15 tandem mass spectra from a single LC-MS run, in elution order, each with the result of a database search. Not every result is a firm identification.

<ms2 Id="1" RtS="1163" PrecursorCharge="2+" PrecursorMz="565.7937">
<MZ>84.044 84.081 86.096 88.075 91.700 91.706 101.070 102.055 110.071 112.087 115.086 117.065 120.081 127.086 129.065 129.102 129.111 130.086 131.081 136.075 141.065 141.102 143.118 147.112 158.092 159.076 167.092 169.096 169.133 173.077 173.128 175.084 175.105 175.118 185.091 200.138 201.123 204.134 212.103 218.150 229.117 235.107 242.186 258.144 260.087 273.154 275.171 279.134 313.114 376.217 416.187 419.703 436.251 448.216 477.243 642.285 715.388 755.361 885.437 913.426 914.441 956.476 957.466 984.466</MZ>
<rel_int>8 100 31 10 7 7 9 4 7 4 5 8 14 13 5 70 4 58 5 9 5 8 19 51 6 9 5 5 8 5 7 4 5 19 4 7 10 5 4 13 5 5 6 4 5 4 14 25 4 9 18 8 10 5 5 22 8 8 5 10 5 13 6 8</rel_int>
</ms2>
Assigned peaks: 147.112 is y(1) +K, 218.150 is y(2) +A, 275.171 is y(3) +G, 376.217 is y(4) +T, 715.388 is y(7) +PEL, 436.251 is y(8)(2+) +R, 260.087 is b(2) +[+57.0215]-SD, 416.187 is b(3) +R, 642.285 is b(5) +PE, 755.361 is b(6) +L, 913.426 is b(8) +TG, 984.466 is b(9) +A, 129.102 is y(1)-H2O, 130.086 is y(1)-NH3, 200.138 is y(2)-H2O, 201.123 is y(2)-NH3, 258.144 is y(3)-NH3, 419.703 is b(7)-H2O(2+), 448.216 is b(8)-H2O(2+), 117.065 is a(1), 885.437 is a(8), 956.476 is a(9), 84.044 is imm. E-H2O, 84.081 is imm. K-NH3, 86.096 is imm. L/I, 102.055 is imm. E, 112.087 is imm. R-NH3, 129.111 is imm. R
Proposed peptides:
1) [+57.0215]-SDRPELTGAK	0.75
Observed mass: 1129.573 Da

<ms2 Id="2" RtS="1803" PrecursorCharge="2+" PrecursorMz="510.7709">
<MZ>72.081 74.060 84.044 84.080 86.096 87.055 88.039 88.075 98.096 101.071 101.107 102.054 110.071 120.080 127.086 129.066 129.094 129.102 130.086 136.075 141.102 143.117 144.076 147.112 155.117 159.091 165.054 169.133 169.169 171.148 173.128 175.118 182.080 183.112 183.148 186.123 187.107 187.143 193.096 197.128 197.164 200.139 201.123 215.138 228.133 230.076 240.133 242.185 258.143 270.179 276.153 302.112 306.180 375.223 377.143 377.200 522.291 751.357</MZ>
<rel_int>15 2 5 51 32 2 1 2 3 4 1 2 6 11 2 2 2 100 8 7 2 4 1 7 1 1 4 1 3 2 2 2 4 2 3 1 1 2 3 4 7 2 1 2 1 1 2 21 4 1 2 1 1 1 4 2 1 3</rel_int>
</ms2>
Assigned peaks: 147.112 is y(1) +K, 276.153 is y(2) +E, 375.223 is y(3) +V, 522.291 is y(4) +F, 751.357 is y(6) +ND, 270.179 is b(2) +[+57.0215]-VI, 130.086 is y(1)-NH3, 258.143 is y(2)-H2O, 129.102 is a(1), 242.185 is a(2), 200.139 is int. IN-CO, 228.133 is int. IN, 230.076 is int. ND, 377.143 is int. NDF, 72.081 is imm. V, 84.044 is imm. E-H2O, 84.080 is imm. K-NH3, 86.096 is imm. L/I, 87.055 is imm. N, 88.039 is imm. D, 101.107 is imm. K, 102.054 is imm. E, 120.080 is imm. F
Proposed peptides:
1) [+57.0215]-VINDFVEK	0.75
Observed mass: 1019.527 Da

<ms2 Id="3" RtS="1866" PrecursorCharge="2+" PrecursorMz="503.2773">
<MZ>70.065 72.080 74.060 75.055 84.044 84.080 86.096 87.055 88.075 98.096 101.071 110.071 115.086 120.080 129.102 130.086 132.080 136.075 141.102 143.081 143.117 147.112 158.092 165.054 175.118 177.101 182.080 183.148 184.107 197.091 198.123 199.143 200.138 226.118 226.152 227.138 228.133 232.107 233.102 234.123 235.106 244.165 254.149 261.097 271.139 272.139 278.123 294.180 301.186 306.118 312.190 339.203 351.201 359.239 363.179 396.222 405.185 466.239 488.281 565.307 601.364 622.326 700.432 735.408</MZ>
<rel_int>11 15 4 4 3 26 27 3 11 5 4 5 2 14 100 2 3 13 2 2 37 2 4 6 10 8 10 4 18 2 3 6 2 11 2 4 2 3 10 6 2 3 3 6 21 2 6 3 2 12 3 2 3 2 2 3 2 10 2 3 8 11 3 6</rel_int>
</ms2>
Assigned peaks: 175.118 is y(1) +R, 466.239 is y(4) +GAY, 565.307 is y(5) +V, 622.326 is y(6) +G, 735.408 is y(7) +L, 271.139 is b(2) +[+57.0215]-VN, 158.092 is y(1)-NH3, 129.102 is a(1), 200.138 is int. NL-CO, 228.133 is int. NL, 235.106 is int. AY, 72.080 is imm. V, 86.096 is imm. L/I, 87.055 is imm. N, 136.075 is imm. Y
Proposed peptides:
1) [+57.0215]-VNLGVGAYR	0.70
Observed mass: 1004.540 Da

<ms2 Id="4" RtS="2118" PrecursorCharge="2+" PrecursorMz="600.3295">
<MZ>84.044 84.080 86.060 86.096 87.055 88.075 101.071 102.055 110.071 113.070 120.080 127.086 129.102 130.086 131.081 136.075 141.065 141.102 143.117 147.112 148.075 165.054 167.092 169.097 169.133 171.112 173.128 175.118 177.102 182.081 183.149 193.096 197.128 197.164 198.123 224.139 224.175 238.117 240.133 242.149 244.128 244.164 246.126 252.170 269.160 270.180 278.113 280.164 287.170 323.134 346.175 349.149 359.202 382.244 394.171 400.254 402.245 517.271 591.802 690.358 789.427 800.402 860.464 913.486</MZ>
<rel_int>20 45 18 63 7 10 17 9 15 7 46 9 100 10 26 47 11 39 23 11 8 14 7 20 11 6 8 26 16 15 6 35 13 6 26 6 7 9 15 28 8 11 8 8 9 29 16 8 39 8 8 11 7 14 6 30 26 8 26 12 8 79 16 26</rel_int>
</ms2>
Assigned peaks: 175.118 is y(1) +R, 402.245 is y(4) +AVG, 517.271 is y(5) +D, 800.402 is y(7) +PW, 913.486 is y(8) +L, 287.170 is b(2) +[+57.0215]-TK, 400.254 is b(3) +L, 269.160 is b(2)-H2O, 382.244 is b(3)-H2O, 131.081 is a(1), 84.080 is imm. K-NH3, 86.096 is imm. L/I
Proposed peptides:
1) [+57.0215]-TKLPWDAVGR	0.40
2) TK[+57.0215]LPWDAVGR	0.20
The peaks do not settle the modification site.
Observed mass: 1198.644 Da

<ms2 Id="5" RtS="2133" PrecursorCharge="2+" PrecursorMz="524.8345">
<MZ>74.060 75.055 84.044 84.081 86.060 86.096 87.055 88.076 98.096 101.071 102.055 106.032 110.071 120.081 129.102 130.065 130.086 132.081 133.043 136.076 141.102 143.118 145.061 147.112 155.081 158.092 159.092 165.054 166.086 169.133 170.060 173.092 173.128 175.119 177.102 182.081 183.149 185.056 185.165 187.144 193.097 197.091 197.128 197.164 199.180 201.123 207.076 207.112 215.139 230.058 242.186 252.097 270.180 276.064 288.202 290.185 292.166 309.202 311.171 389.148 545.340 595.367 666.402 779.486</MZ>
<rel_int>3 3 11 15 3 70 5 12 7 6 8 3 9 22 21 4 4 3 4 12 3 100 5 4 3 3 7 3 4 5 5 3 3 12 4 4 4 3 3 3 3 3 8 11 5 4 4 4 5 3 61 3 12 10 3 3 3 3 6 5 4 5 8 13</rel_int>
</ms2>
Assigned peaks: 175.119 is y(1) +R, 288.202 is y(2) +L, 595.367 is y(5) +GHL, 666.402 is y(6) +A, 779.486 is y(7) +I, 270.180 is b(2) +[+57.0215]-LV, 158.092 is y(1)-NH3, 143.118 is a(1), 242.186 is a(2), 86.096 is imm. L/I, 110.071 is imm. H
Proposed peptides:
1) [+57.0215]-LVIAGHLLR	0.50
Observed mass: 1047.654 Da

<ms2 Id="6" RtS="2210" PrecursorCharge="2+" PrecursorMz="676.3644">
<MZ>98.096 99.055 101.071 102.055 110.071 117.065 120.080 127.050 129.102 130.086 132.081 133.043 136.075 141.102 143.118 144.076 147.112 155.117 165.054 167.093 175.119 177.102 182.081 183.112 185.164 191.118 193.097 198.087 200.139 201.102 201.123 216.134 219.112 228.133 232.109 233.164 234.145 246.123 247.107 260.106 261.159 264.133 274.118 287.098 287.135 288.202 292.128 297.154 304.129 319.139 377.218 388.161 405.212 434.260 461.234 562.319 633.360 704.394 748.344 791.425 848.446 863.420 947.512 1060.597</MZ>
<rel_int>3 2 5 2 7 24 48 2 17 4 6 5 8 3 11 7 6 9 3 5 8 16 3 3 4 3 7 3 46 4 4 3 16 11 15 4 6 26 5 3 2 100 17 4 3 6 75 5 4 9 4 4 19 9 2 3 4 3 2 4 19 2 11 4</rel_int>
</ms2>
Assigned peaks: 147.112 is y(1) +K, 234.145 is y(2) +S, 434.260 is y(4) +SL, 562.319 is y(5) +Q, 633.360 is y(6) +A, 704.394 is y(7) +A, 791.425 is y(8) +S, 848.446 is y(9) +G, 947.512 is y(10) +V, 1060.597 is y(11) +L, 292.128 is b(2) +[+57.0215]-SF, 405.212 is b(3) +L, 129.102 is y(1)-H2O, 130.086 is y(1)-NH3, 216.134 is y(2)-H2O, 274.118 is b(2)-H2O, 117.065 is a(1), 264.133 is a(2), 377.218 is a(3), 183.112 is int. SL-H2O, 201.123 is int. SL, 233.164 is int. FL-CO, 261.159 is int. FL, 287.135 is int. AQS, 101.071 is imm. Q, 120.080 is imm. F
Proposed peptides:
1) [+57.0215]-SFLVGSAAQSLSK	0.70
Observed mass: 1350.714 Da

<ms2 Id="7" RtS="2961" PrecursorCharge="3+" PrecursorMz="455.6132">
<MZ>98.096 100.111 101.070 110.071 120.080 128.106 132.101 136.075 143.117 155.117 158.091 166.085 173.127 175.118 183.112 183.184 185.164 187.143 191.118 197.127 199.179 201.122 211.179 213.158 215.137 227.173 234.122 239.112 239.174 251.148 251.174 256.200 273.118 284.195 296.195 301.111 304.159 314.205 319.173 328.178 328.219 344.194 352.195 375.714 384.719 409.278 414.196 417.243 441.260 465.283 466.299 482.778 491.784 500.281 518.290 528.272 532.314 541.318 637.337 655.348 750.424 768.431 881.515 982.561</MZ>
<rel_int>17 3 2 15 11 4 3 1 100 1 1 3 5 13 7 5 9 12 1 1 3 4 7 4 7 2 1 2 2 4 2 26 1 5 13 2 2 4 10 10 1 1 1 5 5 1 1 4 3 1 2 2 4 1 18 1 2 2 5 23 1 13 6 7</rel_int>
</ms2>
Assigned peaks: 175.118 is y(1) +R, 304.159 is y(2) +E, 417.243 is y(3) +L, 518.290 is y(4) +T, 655.348 is y(5) +H, 328.178 is y(5)(2+), 768.431 is y(6) +L, 384.719 is y(6)(2+), 881.515 is y(7) +L, 441.260 is y(7)(2+), 982.561 is y(8) +T, 491.784 is y(8)(2+), 541.318 is y(9)(2+) +V, 284.195 is b(2) +[+57.0215]-IL, 158.091 is y(1)-NH3, 500.281 is y(4)-H2O, 637.337 is y(5)-H2O, 319.173 is y(5)-H2O(2+), 750.424 is y(6)-H2O, 375.714 is y(6)-H2O(2+), 482.778 is y(8)-H2O(2+), 532.314 is y(9)-H2O(2+), 466.299 is b(4)-H2O, 143.117 is a(1), 256.200 is a(2), 173.127 is int. VT-CO, 183.112 is int. VT-H2O, 185.164 is int. LV-CO, 187.143 is int. TL-CO, 197.127 is int. TL-H2O, 199.179 is int. LL-CO, 201.122 is int. VT, 213.158 is int. LV, 215.137 is int. TL, 227.173 is int. LL, 239.112 is int. HT, 251.148 is int. LH, 296.195 is int. LVT-H2O, 314.205 is int. LVT, 328.219 is int. TLL, 352.195 is int. LHT, 110.071 is imm. H
Proposed peptides:
1) [+57.0215]-ILVTLLHTLER	0.70
Observed mass: 1363.818 Da

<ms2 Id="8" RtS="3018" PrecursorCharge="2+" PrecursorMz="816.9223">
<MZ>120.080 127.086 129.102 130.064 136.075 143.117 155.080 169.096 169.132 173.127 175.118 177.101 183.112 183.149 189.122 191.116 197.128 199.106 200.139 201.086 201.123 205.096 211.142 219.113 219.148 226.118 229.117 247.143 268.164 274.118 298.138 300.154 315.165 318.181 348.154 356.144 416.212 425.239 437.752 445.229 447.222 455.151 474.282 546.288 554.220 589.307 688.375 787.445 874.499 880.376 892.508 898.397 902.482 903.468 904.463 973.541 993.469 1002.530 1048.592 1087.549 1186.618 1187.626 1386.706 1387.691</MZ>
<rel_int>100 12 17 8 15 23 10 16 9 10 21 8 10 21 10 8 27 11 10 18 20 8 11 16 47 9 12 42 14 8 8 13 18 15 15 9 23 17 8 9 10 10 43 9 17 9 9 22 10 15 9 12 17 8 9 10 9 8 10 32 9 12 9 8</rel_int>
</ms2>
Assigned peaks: 175.118 is y(1) +R, 474.282 is y(3) +WI, 589.307 is y(4) +D, 688.375 is y(5) +V, 787.445 is y(6) +V, 1087.549 is y(9) +NAD, 1186.618 is y(10) +V, 1386.706 is y(12) +AE, 247.143 is b(2) +VF, 318.181 is b(3) +A, 447.222 is b(4) +E, 546.288 is b(5) +V, 219.148 is a(2), 300.154 is int. AEV, 348.154 is int. FAE, 120.080 is imm. F, 1187.626 is y(10) 13C
Proposed peptides:
1) VFAEVNADVVDWIR	0.99
Modified residues: none | Calculated monoisotopic mass: 1631.8308 Da | Cleavages seen: 9 of 13 | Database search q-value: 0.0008 | Observed mass: 1631.830 Da

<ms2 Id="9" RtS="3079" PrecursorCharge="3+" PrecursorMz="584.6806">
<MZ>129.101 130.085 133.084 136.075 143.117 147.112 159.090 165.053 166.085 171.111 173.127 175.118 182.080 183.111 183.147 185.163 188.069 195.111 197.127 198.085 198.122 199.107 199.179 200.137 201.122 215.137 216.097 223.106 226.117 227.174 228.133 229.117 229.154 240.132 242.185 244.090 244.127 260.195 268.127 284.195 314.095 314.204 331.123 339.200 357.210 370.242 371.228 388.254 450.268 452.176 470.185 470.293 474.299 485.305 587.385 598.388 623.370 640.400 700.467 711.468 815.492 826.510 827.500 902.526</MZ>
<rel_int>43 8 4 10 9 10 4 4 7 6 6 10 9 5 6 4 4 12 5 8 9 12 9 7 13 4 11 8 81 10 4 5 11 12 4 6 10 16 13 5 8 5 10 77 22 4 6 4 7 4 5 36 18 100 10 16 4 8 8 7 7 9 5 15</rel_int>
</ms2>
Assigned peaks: 147.112 is y(1) +K, 260.195 is y(2) +L, 388.254 is y(3) +Q, 485.305 is y(4) +P, 598.388 is y(5) +I, 711.468 is y(6) +L, 244.127 is b(2) +[+57.0215]-VS, 357.210 is b(3) +I, 470.293 is b(4) +L, 640.400 is b(6) +IG, 130.085 is y(1)-NH3, 242.185 is y(2)-H2O, 370.242 is y(3)-H2O, 371.228 is y(3)-NH3, 226.117 is b(2)-H2O, 339.200 is b(3)-H2O, 129.101 is a(1), 143.117 is int. IG-CO, 171.111 is int. IG, 173.127 is int. SI-CO, 183.111 is int. SI-H2O, 198.085 is int. SQ-H2O, 199.179 is int. IL-CO, 201.122 is int. SI, 216.097 is int. SQ, 227.174 is int. IL, 229.117 is int. DL, 244.090 is int. QD, 284.195 is int. LIG, 314.204 is int. SIL, 331.123 is int. SQD
Proposed peptides:
1) [+57.0215]-VSILIGASQDLIPQLK	0.75
Observed mass: 1751.020 Da

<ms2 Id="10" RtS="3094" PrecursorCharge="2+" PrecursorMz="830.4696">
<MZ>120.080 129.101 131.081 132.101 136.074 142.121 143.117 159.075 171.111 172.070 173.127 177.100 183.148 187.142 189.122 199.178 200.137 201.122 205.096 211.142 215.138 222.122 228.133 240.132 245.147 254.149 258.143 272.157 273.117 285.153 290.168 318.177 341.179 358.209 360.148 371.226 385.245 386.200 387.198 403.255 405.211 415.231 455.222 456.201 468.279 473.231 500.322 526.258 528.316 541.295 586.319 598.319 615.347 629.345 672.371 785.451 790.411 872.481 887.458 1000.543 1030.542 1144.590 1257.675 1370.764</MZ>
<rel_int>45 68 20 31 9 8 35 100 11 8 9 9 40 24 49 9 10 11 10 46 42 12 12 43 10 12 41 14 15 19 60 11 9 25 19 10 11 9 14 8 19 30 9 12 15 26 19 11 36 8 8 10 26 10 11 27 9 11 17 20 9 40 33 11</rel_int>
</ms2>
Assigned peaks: 132.101 is y(1) +L, 189.122 is y(2) +G, 290.168 is y(3) +T, 403.255 is y(4) +I, 258.143 is b(2) +KE, 468.279 is b(4) +PL, 615.347 is b(5) +F, 672.371 is b(6) +G, 785.451 is b(7) +I, 872.481 is b(8) +S, 1030.542 is b(10) +TG, 1144.590 is b(11) +N, 1257.675 is b(12) +I, 629.345 is b(12)(2+), 1370.764 is b(13) +I, 171.111 is y(2)-H2O, 272.157 is y(3)-H2O, 385.245 is y(4)-H2O, 240.132 is b(2)-H2O, 598.319 is b(5)-NH3, 273.117 is int. TGN, 285.153 is int. GNI, 318.177 is int. LFG, 358.209 is int. PLF, 360.148 is int. STGN, 386.200 is int. TGNI, 405.211 is int. FGIS, 415.231 is int. PLFG, 528.316 is int. PLFGI, 120.080 is imm. F
Proposed peptides:
1) KEPLFGISTGNIITGL	0.50
2) KEPLFGISTGNLITGL	0.50
Leucine and isoleucine cannot be told apart here.
Observed mass: 1658.925 Da

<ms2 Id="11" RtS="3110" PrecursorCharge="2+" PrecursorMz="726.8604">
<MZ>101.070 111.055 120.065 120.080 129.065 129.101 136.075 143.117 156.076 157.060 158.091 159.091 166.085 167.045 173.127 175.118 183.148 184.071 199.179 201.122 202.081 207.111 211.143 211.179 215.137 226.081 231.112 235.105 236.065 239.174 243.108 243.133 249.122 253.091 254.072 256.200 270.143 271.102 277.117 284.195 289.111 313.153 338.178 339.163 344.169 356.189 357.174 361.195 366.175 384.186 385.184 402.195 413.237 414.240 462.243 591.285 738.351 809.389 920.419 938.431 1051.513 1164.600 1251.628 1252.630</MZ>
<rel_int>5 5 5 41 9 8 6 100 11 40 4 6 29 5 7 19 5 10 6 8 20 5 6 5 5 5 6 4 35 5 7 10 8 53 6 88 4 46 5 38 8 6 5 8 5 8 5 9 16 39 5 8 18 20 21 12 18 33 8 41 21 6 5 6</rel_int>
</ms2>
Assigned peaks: 175.118 is y(1) +R, 361.195 is y(2) +W, 462.243 is y(3) +T, 591.285 is y(4) +E, 738.351 is y(5) +F, 809.389 is y(6) +A, 938.431 is y(7) +E, 1051.513 is y(8) +I, 1164.600 is y(9) +L, 1251.628 is y(10) +S, 202.081 is b(2) +[+57.0215]-GS, 289.111 is b(3) +S, 402.195 is b(4) +L, 158.091 is y(1)-NH3, 344.169 is y(2)-NH3, 920.419 is y(7)-H2O, 184.071 is b(2)-H2O, 271.102 is b(3)-H2O, 384.186 is b(4)-H2O, 120.080 is imm. F, 159.091 is imm. W, 1252.630 is y(10) 13C
Proposed peptides:
1) [+57.0215]-GSSLIEAFETWR	0.70
Observed mass: 1451.706 Da

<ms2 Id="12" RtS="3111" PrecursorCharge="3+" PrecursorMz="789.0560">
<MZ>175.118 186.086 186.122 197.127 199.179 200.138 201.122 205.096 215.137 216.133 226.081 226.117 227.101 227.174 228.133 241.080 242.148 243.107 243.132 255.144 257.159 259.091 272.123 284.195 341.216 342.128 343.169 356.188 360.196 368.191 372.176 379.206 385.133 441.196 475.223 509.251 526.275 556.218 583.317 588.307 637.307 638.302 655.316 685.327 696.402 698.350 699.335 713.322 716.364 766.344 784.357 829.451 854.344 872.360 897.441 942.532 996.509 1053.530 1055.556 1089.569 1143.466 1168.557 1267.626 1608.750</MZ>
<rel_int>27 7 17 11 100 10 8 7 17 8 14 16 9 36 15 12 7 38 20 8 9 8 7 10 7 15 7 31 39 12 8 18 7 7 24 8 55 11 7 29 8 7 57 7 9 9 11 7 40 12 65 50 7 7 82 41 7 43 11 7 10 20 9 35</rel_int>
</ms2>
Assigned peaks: 175.118 is y(1) +R, 379.206 is y(3) +GF, 526.275 is y(4) +F, 655.316 is y(5) +E, 784.357 is y(6) +E, 897.441 is y(7) +L, 996.509 is y(8) +V, 1053.530 is y(9) +G, 1168.557 is y(10) +D, 1267.626 is y(11) +V, 1608.750 is y(14) +PED, 227.174 is b(2) +LI, 685.327 is b(13)(2+), 509.251 is y(4)-NH3, 637.307 is y(5)-H2O, 766.344 is y(6)-H2O, 199.179 is a(2), 205.096 is int. FG, 215.137 is int. IE-CO, 216.133 is int. SK, 227.101 is int. PE, 241.080 is int. EE-H2O, 243.132 is int. IE, 259.091 is int. EE, 272.123 is int. VDG, 342.128 is int. PED, 372.176 is int. IEE, 441.196 is int. PEDV, 556.218 is int. PEDVD
Proposed peptides:
1) LIEEGSKPEDVDGVLEEFGFR	0.99
Modified residues: none | Calculated monoisotopic mass: 2364.1485 Da | Cleavages seen: 12 of 20 | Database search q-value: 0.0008 | Observed mass: 2364.146 Da

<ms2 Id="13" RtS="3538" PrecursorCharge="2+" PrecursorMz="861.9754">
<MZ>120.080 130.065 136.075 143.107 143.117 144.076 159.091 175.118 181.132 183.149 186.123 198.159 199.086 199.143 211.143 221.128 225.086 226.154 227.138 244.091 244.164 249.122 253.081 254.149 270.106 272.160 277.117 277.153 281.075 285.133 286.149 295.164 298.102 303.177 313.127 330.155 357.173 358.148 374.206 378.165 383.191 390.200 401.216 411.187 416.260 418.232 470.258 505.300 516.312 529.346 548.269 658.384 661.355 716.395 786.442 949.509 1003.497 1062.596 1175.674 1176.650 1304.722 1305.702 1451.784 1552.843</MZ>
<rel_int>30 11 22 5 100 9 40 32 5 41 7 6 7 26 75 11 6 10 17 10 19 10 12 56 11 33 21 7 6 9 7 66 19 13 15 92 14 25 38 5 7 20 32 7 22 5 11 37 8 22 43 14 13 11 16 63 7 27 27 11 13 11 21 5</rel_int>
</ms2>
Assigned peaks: 175.118 is y(1) +R, 303.177 is y(2) +Q, 416.260 is y(3) +L, 529.346 is y(4) +L, 658.384 is y(5) +E, 786.442 is y(6) +Q, 949.509 is y(7) +Y, 1062.596 is y(8) +I, 1175.674 is y(9) +L, 1304.722 is y(10) +E, 1451.784 is y(11) +F, 1552.843 is y(12) +T, 272.160 is b(2) +[+57.0215]-IT, 548.269 is b(4) +FE, 661.355 is b(5) +L, 286.149 is y(2)-NH3, 254.149 is b(2)-H2O, 401.216 is b(3)-H2O, 143.117 is a(1), 244.164 is a(2), 221.128 is int. TF-CO, 249.122 is int. TF, 277.117 is int. FE, 277.153 is int. IY, 378.165 is int. TFE, 390.200 is int. FEL, 120.080 is imm. F, 136.075 is imm. Y
Proposed peptides:
1) [+57.0215]-ITFELIYQELLQR	0.90
Modified residues: carbamidomethylation on the N-terminus | Calculated monoisotopic mass: 1721.9352 Da | Cleavages seen: 12 of 12 | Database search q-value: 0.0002 | Observed mass: 1721.936 Da

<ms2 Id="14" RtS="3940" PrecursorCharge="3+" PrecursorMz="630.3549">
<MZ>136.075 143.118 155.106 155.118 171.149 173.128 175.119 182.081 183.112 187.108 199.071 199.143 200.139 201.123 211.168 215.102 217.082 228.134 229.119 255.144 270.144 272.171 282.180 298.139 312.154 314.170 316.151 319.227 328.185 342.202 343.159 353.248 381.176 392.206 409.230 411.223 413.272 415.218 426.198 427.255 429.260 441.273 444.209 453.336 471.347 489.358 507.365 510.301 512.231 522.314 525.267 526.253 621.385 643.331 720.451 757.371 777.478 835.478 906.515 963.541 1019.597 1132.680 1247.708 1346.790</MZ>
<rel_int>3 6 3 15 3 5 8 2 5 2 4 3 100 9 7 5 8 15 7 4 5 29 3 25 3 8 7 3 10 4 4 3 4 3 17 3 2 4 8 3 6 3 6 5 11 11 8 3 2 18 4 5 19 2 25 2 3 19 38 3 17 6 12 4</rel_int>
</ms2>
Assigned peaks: 175.119 is y(1) +R, 272.171 is y(2) +P, 409.230 is y(3) +H, 522.314 is y(4) +L, 621.385 is y(5) +V, 720.451 is y(6) +V, 835.478 is y(7) +D, 906.515 is y(8) +A, 1019.597 is y(9) +L, 510.301 is y(9)(2+), 1132.680 is y(10) +L, 1247.708 is y(11) +D, 228.134 is b(2) +[+57.0215]-GL, 343.159 is b(3) +D, 444.209 is b(4) +T, 757.371 is b(7) +VVD, 255.144 is y(2)-NH3, 392.206 is y(3)-NH3, 426.198 is b(4)-H2O, 525.267 is b(5)-H2O, 200.139 is a(2), 171.149 is int. VV-CO, 173.128 is int. TV-CO, 183.112 is int. TV-H2O, 187.108 is int. VD-CO, 199.071 is int. DT-H2O, 199.143 is int. VV, 201.123 is int. TV, 215.102 is int. VD, 217.082 is int. DT, 229.119 is int. LD, 298.139 is int. DTV-H2O, 314.170 is int. VVD, 316.151 is int. DTV, 328.185 is int. VDL, 342.202 is int. DLL, 415.218 is int. DTVV, 427.255 is int. VVDL, 441.273 is int. VDLL
Proposed peptides:
1) [+57.0215]-GLDTVVDLLADVVLHPR	0.70
Observed mass: 1888.043 Da

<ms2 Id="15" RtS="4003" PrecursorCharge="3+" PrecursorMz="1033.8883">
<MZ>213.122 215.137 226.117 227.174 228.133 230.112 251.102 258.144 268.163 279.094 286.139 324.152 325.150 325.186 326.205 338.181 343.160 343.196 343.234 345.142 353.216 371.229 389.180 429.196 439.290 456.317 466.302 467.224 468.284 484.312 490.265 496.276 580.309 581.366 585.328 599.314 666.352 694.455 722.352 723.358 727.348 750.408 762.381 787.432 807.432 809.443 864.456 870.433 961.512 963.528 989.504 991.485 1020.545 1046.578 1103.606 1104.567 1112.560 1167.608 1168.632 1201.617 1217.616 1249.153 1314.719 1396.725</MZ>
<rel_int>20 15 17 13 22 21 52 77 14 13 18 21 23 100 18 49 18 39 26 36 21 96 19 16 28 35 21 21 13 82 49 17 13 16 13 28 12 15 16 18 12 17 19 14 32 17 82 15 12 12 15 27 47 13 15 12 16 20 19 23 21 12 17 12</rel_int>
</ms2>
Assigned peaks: 338.181 is y(2) +YR, 467.224 is y(3) +E, 580.309 is y(4) +L, 750.408 is y(6) +GL, 807.432 is y(7) +G, 864.456 is y(8) +G, 963.528 is y(9) +V, 1020.545 is y(10) +G, 1167.608 is y(11) +F, 1249.153 is y(24)(2+), 230.112 is b(2) +[+57.0215]-AT, 343.196 is b(3) +L, 490.265 is b(4) +F, 325.186 is b(3)-H2O, 585.328 is b(5)-H2O, 228.133 is int. GGL, 268.163 is int. PGI, 324.152 is int. PPE, 496.276 is int. PGIID
Proposed peptides:
1) [+57.0215]-ATLFLPPEPGPFPGIIDLFGVGGGLLEYR	0.40
Observed mass: 3098.643 Da

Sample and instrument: Runs compare knockout and wild-type samples across two acquisition batches. The later batch pairs liver and lung samples from individual knockout and wild-type animals; the earlier batch splits samples into H and L groups. The peptides result from digestion with trypsin. Fragmentation by HCD.